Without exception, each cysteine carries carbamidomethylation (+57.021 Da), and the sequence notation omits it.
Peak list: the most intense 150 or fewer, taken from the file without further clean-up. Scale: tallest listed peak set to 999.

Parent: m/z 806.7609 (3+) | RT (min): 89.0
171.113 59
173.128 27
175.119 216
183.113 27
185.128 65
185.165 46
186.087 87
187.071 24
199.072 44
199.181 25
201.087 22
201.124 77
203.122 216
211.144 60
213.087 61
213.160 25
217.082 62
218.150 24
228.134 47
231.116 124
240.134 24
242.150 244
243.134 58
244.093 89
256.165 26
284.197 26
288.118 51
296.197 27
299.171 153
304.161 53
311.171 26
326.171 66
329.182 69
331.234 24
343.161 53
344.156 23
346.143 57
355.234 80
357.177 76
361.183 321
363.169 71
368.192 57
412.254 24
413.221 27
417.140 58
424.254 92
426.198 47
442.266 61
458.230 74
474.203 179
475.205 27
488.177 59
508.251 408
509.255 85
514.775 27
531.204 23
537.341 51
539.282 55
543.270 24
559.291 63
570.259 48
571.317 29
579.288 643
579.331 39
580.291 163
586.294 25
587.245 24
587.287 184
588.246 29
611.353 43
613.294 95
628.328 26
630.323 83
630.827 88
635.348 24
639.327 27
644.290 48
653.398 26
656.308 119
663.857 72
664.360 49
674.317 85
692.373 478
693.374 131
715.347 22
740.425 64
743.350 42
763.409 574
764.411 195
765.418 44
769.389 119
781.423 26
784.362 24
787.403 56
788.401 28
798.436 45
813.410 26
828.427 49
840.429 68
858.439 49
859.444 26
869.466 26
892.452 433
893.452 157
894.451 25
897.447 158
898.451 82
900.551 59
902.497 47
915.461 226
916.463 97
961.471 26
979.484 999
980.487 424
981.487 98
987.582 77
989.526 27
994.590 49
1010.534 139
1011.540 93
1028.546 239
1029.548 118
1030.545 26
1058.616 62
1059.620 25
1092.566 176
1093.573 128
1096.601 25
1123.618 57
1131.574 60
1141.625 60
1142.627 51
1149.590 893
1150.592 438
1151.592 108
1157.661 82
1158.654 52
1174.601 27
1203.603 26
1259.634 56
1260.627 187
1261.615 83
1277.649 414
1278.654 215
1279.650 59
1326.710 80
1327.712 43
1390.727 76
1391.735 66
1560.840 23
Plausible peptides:
1. MVN[Deamidated]QISIAGLIQGLSEAIAFGER, 98%
Formula: C106H176N28O34S
Calculated monoisotopic mass: 2417.2624 Da
Precursor error: -0.7 ppm
Share of listed intensity explained: 83%
Residues whose order the peaks leave open: M1-V2
Ion assignments: 171.113 GL internal; 173.128 IS-CO internal; 175.119 y1; 183.113 IS-H2O internal; 185.128 IA internal; 186.087 QG internal; 187.071 GE internal; 199.072 SE-H2O internal; 201.087 EA internal; 201.124 IS internal; 203.122 a2; 217.082 SE internal; 231.116 b2; 242.150 QI internal; 244.093 N[Deamidated]Q internal; 256.165 AIA internal; 284.197 GLI internal; 288.118 SEA internal; 299.171 IQG internal; 304.161 y2; 311.171 QIS-H2O internal; 329.182 QIS internal; 343.161 VN[Deamidated]Q internal; 344.156 y3-NH3; 346.143 b3; 355.234 LIQ internal; 357.177 N[Deamidated]QI internal; 361.183 y3; 412.254 GLIQ internal; 442.266 QISI internal; 474.203 b4; 475.205 b4 13C; 508.251 y4; 509.255 y4 13C; 559.291 a5; 570.259 b5-NH3; 579.288 y5; 580.291 y5 13C; 587.287 b5; 630.323 y12-H2O(2+); 630.827 y12-H2O(2+) 13C; 639.327 y12(2+); 656.308 b6-H2O; 674.317 b6; 692.373 y6; 693.374 y6 13C; 763.409 y7; 764.411 y7 13C; 765.418 y7 13C2; 769.389 b7-H2O; 787.403 b7; 788.401 b7 13C; 840.429 b8-H2O; 858.439 b8; 859.444 b8 13C; 892.452 y8; 893.452 y8 13C; 894.451 y8 13C2; 897.447 b9-H2O; 898.451 b9-H2O 13C; 915.461 b9; 916.463 b9 13C; 961.471 y9-H2O; 979.484 y9; 980.487 y9 13C; 981.487 y9 13C2; 1010.534 b10-H2O; 1011.540 b10-H2O 13C; 1028.546 b10; 1029.548 b10 13C; 1030.545 b10 13C2; 1092.566 y10; 1093.573 y10 13C; 1123.618 b11-H2O; 1131.574 y11-H2O; 1141.625 b11; 1142.627 b11 13C; 1149.590 y11; 1150.592 y11 13C; 1151.592 y11 13C2; 1259.634 y12-H2O; 1260.627 y12-NH3; 1277.649 y12; 1278.654 y12 13C; 1279.650 y12 13C2; 1326.710 b13; 1327.712 b13 13C; 1390.727 y13; 1391.735 y13 13C; 1560.840 y15

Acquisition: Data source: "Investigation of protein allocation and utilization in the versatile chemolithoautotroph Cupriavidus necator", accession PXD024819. The analysed material came from Cupriavidus necator H16. The sample: strain: H16 (DSM 428); genome: GCA_000009285.2; material: whole cells; setting: chemostat steady state; medium: minimal medium, ammonium limitation (fructose carbon source); dilution rate: 0.20 per hour. Enzymatic digestion was performed using trypsin. Spectra from Q Exactive HF, fragmentation method HCD.